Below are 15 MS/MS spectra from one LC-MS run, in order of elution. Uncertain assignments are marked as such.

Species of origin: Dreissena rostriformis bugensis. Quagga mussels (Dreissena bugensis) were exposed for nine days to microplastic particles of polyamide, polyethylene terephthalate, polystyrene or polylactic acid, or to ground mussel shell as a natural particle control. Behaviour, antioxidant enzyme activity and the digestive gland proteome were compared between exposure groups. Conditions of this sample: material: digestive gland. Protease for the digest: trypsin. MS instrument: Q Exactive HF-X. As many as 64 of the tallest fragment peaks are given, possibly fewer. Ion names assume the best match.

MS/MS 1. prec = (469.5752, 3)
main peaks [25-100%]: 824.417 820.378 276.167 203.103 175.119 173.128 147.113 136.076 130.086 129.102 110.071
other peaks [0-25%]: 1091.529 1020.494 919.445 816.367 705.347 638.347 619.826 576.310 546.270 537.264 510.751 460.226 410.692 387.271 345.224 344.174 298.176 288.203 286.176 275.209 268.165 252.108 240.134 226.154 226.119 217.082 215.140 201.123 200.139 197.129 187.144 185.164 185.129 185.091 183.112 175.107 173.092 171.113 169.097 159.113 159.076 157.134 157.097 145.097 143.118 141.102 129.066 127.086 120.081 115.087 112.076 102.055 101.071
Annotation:
y(1)	175.12
y(2)	276.17
y(5)	576.31
y(6)	705.35
y(7)	820.38
y(7)²⁺	410.69
y(8)	919.45
y(8)²⁺	460.23
y(9)	1020.49
y(9)²⁺	510.75
y(10)	1091.53
y(10)²⁺	546.27
b(2)	203.10
y(6)-H2O²⁺	344.17
y(10)-H2O²⁺	537.26
b(2)-H2O	185.09
b(3)-H2O	298.18
a(2)	175.11
int TIA-H2O	268.17
int TIA	286.18
imm. E	102.06
First choice: TTIATVDEGKDTR (99%)

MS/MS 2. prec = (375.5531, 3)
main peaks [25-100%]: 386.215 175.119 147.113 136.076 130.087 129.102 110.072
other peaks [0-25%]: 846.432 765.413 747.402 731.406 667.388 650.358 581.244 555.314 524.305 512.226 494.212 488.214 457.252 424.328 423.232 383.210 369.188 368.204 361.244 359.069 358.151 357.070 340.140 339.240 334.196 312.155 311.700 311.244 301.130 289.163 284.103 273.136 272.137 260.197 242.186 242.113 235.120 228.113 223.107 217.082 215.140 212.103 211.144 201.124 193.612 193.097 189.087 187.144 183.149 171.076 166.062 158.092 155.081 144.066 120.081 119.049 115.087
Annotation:
y(1)	175.12
y(2)	289.16
y(3)	386.22
y(3)²⁺	193.61
y(4)	457.25
y(6)	667.39
y(6)²⁺	334.20
b(2)	217.08
b(5)	555.31
y(1)-NH3	158.09
y(2)-NH3	272.14
y(3)-H2O	368.20
y(3)-NH3	369.19
y(6)-NH3	650.36
b(3)-H2O	312.16
a(2)	189.09
int LKP	339.24
First choice: DTLKPIAPNR (99%)

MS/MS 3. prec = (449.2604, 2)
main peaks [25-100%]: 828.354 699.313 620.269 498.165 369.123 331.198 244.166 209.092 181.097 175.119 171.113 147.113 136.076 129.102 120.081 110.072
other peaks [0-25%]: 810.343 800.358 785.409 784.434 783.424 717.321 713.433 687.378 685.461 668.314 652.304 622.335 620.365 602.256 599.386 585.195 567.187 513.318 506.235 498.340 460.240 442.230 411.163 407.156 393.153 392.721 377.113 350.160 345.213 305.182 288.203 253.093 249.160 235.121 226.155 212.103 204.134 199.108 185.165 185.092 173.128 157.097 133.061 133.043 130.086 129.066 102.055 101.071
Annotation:
y(1)	147.11
y(3)	305.18
y(6)	620.37
y(7)	783.42
y(1)-H2O	129.10
y(1)-NH3	130.09
a(2)	249.16
imm. Y	136.08
y(7) 13C	784.43
First choice: IYTTLGTK as its M+1 isotope (75%)

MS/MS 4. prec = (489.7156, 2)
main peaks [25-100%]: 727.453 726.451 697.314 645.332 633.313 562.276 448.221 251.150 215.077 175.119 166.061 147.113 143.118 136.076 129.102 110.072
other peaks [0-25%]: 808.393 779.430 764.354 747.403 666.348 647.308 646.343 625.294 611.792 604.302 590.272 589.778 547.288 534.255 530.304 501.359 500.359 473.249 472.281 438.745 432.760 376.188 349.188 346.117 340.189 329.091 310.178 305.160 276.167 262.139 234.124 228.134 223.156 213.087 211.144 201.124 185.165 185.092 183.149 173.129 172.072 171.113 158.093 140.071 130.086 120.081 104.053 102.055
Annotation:
y(1)	175.12
y(4)	562.28
y(5)	633.31
y(6)	764.35
b(2)	215.08
b(3)	346.12
y(1)-NH3	158.09
b(3)-NH3	329.09
imm. M	104.05
First choice: [Carbamyl]-GNMANC[Carbamidomethyl]IR (80%)

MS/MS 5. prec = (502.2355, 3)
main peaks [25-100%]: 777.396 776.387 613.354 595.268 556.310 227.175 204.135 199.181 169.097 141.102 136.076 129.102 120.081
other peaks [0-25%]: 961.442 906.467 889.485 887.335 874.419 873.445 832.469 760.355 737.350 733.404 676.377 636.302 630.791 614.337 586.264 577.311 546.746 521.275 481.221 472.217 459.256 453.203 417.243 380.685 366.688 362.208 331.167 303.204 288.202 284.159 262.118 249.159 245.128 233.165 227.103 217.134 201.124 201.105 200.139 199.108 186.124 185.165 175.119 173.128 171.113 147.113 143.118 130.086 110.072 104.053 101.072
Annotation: no assignments
First choice: unassigned

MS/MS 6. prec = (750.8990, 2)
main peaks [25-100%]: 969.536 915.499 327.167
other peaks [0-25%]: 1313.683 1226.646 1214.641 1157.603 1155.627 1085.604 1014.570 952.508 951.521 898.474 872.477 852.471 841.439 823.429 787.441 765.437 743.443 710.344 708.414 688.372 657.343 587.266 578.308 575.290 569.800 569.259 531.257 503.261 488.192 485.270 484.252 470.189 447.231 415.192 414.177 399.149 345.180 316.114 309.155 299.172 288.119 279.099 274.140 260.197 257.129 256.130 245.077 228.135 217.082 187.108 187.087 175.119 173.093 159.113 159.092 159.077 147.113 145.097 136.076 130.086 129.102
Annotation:
y(1)	147.11
y(2)	260.20
y(6)	743.44
y(7)	872.48
y(8)	969.54
y(8)²⁺	485.27
y(9)	1155.63
y(9)²⁺	578.31
y(10)	1226.65
y(11)	1313.68
y(11)²⁺	657.34
b(2)	187.11
b(3)	274.14
b(4)	345.18
b(5)	531.26
y(1)-H2O	129.10
y(1)-NH3	130.09
y(8)-H2O	951.52
y(8)-NH3	952.51
y(9)-NH3²⁺	569.80
b(3)-H2O	256.13
b(4)-H2O	327.17
a(2)	159.11
a(5)	503.26
int SA	159.08
int PETR	484.25
int PETRPE	710.34
imm. W	159.09
First choice: SVSAWPETRPEIK as its M+1 isotope (99%)

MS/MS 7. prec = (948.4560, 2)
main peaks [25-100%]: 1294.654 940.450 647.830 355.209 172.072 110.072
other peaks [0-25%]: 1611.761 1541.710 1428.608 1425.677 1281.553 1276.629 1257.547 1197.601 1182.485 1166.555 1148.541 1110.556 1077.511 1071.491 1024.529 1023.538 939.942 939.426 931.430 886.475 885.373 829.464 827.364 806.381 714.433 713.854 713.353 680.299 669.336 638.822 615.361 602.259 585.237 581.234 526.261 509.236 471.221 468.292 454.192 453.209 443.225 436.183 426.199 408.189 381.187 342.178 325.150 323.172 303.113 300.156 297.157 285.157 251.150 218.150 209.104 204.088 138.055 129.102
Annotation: no assignments
First choice: no peptide assigned

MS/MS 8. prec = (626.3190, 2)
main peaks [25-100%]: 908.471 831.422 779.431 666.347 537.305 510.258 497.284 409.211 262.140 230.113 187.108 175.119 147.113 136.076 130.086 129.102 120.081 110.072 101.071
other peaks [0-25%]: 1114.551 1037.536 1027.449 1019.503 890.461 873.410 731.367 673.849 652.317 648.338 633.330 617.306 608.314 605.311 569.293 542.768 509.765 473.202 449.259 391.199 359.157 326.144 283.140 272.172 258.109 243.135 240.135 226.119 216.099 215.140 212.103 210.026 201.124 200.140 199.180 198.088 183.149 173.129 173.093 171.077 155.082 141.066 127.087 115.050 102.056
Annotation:
y(1)	147.11
y(2)	262.14
y(3)	409.21
y(4)	537.31
y(5)	666.35
y(6)	779.43
y(7)	908.47
y(9)²⁺	569.29
b(1)	115.05
b(2)	216.10
b(4)	473.20
y(1)-H2O	129.10
y(1)-NH3	130.09
y(3)-H2O	391.20
y(5)-H2O	648.34
y(7)-H2O	890.46
y(8)-NH3	1019.50
y(8)-H2O²⁺	509.77
y(8)-NH3²⁺	510.26
b(2)-H2O	198.09
b(3)-H2O	326.14
prec-H2O²⁺	617.31
int TQE	359.16
imm. Q	101.07
imm. E	102.06
imm. F	120.08
First choice: [Carbamyl]-ATQELEKFDK (90%)

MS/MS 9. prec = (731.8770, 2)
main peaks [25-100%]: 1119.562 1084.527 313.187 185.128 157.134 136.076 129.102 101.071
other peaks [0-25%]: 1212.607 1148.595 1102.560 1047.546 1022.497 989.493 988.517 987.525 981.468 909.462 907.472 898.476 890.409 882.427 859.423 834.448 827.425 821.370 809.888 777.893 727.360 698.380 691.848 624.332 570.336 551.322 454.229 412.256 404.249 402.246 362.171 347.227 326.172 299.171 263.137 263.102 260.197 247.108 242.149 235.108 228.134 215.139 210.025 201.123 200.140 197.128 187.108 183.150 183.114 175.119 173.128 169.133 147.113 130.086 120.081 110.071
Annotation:
y(1)	175.12
y(4)	402.25
y(10)	1119.56
y(11)²⁺	624.33
b(3)-NH3	326.17
b(11)-H2O	1212.61
a(2)	187.11
imm. F	120.08
First choice: DVKPDNFLMGIGR as its M+1 isotope (90%)

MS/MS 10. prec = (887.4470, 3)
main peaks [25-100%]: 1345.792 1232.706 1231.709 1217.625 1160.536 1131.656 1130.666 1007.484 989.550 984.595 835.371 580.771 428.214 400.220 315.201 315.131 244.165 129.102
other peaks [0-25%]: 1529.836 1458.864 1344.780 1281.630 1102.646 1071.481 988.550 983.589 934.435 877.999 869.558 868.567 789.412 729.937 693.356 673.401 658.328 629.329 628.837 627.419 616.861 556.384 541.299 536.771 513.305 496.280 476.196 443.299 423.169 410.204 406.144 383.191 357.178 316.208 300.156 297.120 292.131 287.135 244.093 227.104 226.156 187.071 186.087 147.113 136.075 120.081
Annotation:
y(7)	835.37
y(8)	934.44
y(10)	1160.54
y(10)²⁺	580.77
b(6)	658.33
b(10)²⁺	536.77
b(12)²⁺	628.84
b(13)²⁺	693.36
b(15)-H2O²⁺	789.41
imm. Y	136.08
First choice: KTGAHYVIDSIAELPEVC[Carbamidomethyl]ADINSR as its M+2 isotope (90%)

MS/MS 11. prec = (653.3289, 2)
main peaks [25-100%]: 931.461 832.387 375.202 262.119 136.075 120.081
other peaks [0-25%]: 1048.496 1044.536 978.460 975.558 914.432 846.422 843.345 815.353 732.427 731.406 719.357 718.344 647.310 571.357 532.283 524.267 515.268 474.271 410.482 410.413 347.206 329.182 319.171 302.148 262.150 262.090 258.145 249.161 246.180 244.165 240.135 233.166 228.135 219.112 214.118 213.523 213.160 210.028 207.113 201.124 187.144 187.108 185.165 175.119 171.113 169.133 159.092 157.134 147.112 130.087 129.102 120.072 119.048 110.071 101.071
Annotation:
y(1)	175.12
y(2)	262.15
y(3)	319.17
y(5)	532.28
y(6)	647.31
y(7)	718.34
y(8)	832.39
y(9)	931.46
y(10)	1044.54
b(2)	262.12
b(3)	375.20
b(4)	474.27
y(3)-NH3	302.15
y(8)-NH3	815.35
y(9)-NH3	914.43
a(3)	347.21
int IV-CO	185.17
int IV	213.16
int VN	214.12
imm. F	120.08
First choice: [Carbamyl]-AFIVNADNVGSR (85%)

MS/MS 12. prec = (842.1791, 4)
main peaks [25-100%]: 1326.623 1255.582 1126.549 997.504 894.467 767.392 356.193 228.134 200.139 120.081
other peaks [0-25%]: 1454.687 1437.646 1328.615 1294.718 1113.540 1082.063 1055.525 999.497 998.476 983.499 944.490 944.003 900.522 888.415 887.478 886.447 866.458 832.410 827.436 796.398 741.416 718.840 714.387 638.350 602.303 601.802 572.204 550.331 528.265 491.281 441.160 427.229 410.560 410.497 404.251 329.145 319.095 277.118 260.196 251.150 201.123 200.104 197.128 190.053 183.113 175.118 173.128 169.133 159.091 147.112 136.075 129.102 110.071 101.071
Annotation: no assignments
First choice: unassigned

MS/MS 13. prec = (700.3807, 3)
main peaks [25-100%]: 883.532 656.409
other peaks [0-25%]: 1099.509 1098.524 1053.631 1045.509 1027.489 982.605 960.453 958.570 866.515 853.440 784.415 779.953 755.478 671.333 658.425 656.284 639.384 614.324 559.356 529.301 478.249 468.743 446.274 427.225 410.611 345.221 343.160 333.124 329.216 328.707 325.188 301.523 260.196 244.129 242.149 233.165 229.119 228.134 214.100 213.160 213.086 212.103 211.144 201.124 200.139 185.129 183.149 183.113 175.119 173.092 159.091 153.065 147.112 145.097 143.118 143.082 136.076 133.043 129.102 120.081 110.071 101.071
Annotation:
y(1)	175.12
y(3)	345.22
y(4)	446.27
y(5)	559.36
y(6)	656.41
y(6)²⁺	328.71
y(7)	755.48
y(8)	883.53
y(9)	982.61
y(10)	1053.63
b(2)	173.09
b(3)	244.13
b(6)	614.32
b(7)	671.33
b(8)	784.42
b(10)	1045.51
y(6)-NH3	639.38
y(8)-NH3	866.52
b(10)-H2O	1027.49
b(11)-H2O	1098.52
b(11)-NH3	1099.51
a(2)	145.10
int AA	143.08
int TV-H2O	183.11
int PL-CO	183.15
int AL	185.13
int VQ-CO	200.14
int TV	201.12
int PL	211.14
int VQ	228.13
int LQ	242.15
int QVP	325.19
int C[Carbamidomethyl]TA	333.12
imm. Q	101.07
imm. C(cam)	133.04
First choice: TAALQEGLC[Carbamidomethyl]TAVQVPLTVAR as its M+1 isotope (99%)

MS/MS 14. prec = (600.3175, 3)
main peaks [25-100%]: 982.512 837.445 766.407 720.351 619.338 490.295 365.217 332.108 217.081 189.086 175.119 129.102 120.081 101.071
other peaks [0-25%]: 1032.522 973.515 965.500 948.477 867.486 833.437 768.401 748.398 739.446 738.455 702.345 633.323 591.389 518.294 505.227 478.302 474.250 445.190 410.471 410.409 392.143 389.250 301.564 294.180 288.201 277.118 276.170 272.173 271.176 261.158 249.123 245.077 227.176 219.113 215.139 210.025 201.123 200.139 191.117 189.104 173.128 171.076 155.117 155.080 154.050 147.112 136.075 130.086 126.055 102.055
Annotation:
y(1)	175.12
y(2)	288.20
y(4)	490.30
y(5)	619.34
y(6)	766.41
y(7)	837.45
y(8)	965.50
b(2)	276.17
b(3)	389.25
b(4)	518.29
b(5)	633.32
b(6)	720.35
b(7)	833.44
b(9)	1032.52
y(2)-NH3	271.18
y(6)-H2O	748.40
y(8)-NH3	948.48
y(8)-H2O²⁺	474.25
b(6)-H2O	702.35
int SI-CO	173.13
int AF-CO	191.12
int SI	201.12
int TL	215.14
int ED-CO	217.08
int AF	219.11
int ED	245.08
int FE-CO	249.12
int FE	277.12
int EDS	332.11
int LEDS	445.19
imm. Q	101.07
imm. E	102.06
imm. F	120.08
First choice: FKLEDSIQAFETTLR as its M+1 isotope (99%)

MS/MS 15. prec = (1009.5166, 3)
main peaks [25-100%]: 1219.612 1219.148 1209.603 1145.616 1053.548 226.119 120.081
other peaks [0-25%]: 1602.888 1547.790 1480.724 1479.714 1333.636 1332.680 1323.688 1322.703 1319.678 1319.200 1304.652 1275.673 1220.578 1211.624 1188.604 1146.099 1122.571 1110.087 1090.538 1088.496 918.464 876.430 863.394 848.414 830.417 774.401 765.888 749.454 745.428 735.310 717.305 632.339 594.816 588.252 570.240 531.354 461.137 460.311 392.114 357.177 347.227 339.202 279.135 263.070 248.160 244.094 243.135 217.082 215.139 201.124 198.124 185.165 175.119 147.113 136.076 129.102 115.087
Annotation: no assignments
First choice: no reliable match